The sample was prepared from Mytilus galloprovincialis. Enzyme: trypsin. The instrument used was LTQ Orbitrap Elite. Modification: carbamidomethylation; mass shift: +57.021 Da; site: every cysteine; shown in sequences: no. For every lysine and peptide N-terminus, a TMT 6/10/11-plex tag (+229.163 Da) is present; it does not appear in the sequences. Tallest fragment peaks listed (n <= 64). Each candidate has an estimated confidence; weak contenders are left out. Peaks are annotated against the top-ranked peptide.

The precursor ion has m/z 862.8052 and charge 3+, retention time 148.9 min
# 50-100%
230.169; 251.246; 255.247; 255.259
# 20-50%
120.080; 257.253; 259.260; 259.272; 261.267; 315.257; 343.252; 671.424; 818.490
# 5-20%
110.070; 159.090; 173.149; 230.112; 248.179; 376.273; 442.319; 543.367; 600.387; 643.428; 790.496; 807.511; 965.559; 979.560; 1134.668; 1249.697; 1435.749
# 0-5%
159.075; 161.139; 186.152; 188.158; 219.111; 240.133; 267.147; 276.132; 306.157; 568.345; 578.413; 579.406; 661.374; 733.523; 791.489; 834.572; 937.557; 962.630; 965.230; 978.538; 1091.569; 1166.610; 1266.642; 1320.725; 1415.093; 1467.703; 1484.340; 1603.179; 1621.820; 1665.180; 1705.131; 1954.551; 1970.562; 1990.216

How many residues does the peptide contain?
A total of 17 residues.

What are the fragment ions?
- y1 +K, 376.273
- y2 +K, 733.523
- y3 +T, 834.572
- y4 +Q, 962.630
- y7 +DGD, 1249.697
- b1 +I, 343.252
- b2 +V, 442.319
- b3 +T, 543.367
- b4 +G, 600.387
- b5 +A, 671.424
- b6 +F, 818.490
- b7 +F, 965.559
- a1, 315.257
- a5, 643.428
- a6, 790.496
- a7, 937.557
- int TGA, 230.112
- int GAF, 276.132
- F immonium, 120.080
- W immonium, 159.090
- tag ion, 230.169

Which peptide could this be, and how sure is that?
IVTGAFFWDADGDQTKK, probability 99%

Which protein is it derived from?
Vitellogenin domain-containing protein (MGAL_10B060088, A0A8B6F476), residues 4604 to 4620.